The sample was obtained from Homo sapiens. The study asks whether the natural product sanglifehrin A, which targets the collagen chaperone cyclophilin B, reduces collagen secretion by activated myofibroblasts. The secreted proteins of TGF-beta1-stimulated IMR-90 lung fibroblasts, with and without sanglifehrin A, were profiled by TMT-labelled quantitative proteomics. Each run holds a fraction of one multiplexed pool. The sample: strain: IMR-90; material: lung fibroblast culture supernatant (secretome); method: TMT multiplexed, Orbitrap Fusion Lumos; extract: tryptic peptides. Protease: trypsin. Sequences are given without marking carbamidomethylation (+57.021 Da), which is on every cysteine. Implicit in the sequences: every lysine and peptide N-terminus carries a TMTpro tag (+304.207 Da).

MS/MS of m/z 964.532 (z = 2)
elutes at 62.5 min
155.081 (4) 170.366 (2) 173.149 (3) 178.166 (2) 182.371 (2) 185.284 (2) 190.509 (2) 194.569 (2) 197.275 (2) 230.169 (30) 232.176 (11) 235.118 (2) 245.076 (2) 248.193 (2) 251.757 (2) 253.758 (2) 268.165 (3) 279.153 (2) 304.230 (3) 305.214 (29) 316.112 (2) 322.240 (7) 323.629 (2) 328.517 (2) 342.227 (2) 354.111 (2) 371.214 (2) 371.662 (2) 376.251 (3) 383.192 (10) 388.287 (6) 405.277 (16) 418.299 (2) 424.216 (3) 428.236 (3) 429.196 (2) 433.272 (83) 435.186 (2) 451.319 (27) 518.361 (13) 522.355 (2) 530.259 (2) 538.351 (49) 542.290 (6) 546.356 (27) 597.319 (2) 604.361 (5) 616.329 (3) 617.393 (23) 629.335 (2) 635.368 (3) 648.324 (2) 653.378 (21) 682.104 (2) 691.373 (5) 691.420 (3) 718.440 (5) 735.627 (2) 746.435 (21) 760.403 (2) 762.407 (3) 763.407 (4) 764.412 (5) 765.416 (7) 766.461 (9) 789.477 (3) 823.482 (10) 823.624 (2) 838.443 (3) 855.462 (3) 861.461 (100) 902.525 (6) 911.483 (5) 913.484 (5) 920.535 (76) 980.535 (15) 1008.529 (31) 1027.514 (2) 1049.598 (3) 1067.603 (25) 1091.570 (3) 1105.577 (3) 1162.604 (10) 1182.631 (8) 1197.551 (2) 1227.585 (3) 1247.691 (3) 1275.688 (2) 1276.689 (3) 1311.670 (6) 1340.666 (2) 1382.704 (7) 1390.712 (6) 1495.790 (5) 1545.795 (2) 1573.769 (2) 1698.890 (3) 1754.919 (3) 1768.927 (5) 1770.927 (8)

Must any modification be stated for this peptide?
None.

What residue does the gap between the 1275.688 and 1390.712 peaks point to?
Taking the difference yields 115.024, in agreement with aspartate (D), residue mass 115.027.

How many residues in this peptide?
The peptide has 12 residues.

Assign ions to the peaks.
{"y1 +K": 451.319, "y2 +S": 538.351, "y3 +D": 653.378, "y4 +I": 766.461, "y5 +G": 823.482, "y6 +P": 920.535, "y7 +F": 1067.603, "y8 +D": 1182.631, "y9 +E": 1311.670, "y10 +A": 1382.704, "y11 +I": 1495.790, "b1 +Q": 433.272, "b2 +I": 546.356, "b3 +A": 617.393, "b4 +E": 746.435, "b5 +D": 861.461, "b6 +F": 1008.529, "b7 +P": 1105.577, "b8 +G": 1162.604, "b9 +I": 1275.688, "b10 +D": 1390.712, "y3-H2O": 635.368, "y6-H2O": 902.525, "y7-H2O": 1049.598, "a1": 405.277, "a2": 518.361, "a4": 718.440, "a6": 980.535, "a9": 1247.691, "internal-PG": 155.081, "internal-ED": 245.076, "internal-PGI": 268.165, "internal-AED": 316.112, "internal-PGID": 383.192, "internal-IAED": 429.196, "cleaved tag": 305.214, "b9 M+1": 1276.689}

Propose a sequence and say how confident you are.
1. QIAEDFPGIDSK (prob. 99%)

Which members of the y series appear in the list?
y1, y2, y3, y4, y5, y6, y7, y8, y9, y10 and y11.

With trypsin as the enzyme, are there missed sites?
No missed sites.

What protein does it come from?
Stromelysin-1 (MMP3, P08254), residues 425 to 436.

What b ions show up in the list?
b1, b2, b3, b4, b5, b6, b7, b8, b9 and b10.